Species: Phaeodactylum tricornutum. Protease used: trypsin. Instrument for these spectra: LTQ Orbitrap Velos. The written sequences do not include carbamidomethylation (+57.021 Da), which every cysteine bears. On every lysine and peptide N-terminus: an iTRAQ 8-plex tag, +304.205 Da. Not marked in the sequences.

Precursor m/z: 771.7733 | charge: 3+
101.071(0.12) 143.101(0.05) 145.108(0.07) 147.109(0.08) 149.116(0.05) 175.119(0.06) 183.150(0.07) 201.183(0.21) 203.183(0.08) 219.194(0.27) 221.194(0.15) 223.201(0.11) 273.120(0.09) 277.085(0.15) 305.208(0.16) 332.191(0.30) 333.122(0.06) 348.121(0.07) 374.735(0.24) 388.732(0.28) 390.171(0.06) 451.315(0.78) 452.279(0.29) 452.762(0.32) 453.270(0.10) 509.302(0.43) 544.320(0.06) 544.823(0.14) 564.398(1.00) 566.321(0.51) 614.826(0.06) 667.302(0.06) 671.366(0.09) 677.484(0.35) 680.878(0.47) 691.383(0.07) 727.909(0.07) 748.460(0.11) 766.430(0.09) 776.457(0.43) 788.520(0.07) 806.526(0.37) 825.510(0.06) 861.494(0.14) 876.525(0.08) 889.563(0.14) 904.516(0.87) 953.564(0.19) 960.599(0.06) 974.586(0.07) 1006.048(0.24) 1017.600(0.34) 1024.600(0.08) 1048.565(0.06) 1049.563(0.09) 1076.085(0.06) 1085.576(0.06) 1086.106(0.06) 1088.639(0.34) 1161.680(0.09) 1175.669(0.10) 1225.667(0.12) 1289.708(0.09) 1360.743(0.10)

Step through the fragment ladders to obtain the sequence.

With m/z 771.7733 and charge 3+, the precursor has a neutral mass of 2312.298 Da.

y ladder (C-terminus first), start = water + proton (19.018):
y1 451.315: +432.297 = K(+304.21)
y2 564.398: +113.083 = L/I
y3 677.484: +113.086 = L/I
y4 806.526: +129.042 = E
y5 953.564: +147.038 = M(+15.99)
y6 1024.600: +71.036 = A
y8 1225.667: +201.067 = perhaps N + S (order unknown)
Subtract the last y ion from the whole peptide (MH+): 1087.64 = a stretch that the mass alone does not identify

The b ions, taken from the N-terminus, build up from a proton (1.007):
b1 452.279: +451.272 = F with the terminal +304.21
b2 509.302: +57.023 = G
b3 566.321: +57.019 = G
b5 776.457: +210.136 = perhaps L/I + P (order unknown)
b6 904.516: +128.059 = Q
b7 1017.600: +113.084 = L/I
b8 1088.639: +71.039 = A
b9 1175.669: +87.030 = S
b10 1289.708: +114.039 = N
b11 1360.743: +71.035 = A

Result: FGG(210.136 Da)QLASNAM[Oxidation]ELLK, incomplete where a mass is shown. Read L as L or I.

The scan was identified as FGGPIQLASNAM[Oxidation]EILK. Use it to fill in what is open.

- PI: calculated 210.137, observed 210.136
Its calculated mass is 2312.302 Da, and the precursor gives 2312.298.

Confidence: 99%
Fragment annotation: 451.315: y1; 564.398: y2; 677.484: y3; 806.526: y4; 953.564: y5; 1024.600: y6; 1225.667: y8; 452.279: b1; 509.302: b2; 566.321: b3; 776.457: b5; 904.516: b6; 1017.600: b7; 1088.639: b8; 1175.669: b9; 1289.708: b10; 1360.743: b11; 788.520: y4-18; 889.563: y5-64; 960.599: y6-64; 1161.680: y8-64; 748.460: a5; 876.525: a6; 273.120: ASN internal; 277.085: M[Oxidation]E internal; 333.122: NAM[Oxidation] internal; 348.121: AM[Oxidation]E internal; 390.171: M[Oxidation]EI internal; 101.071: immonium Q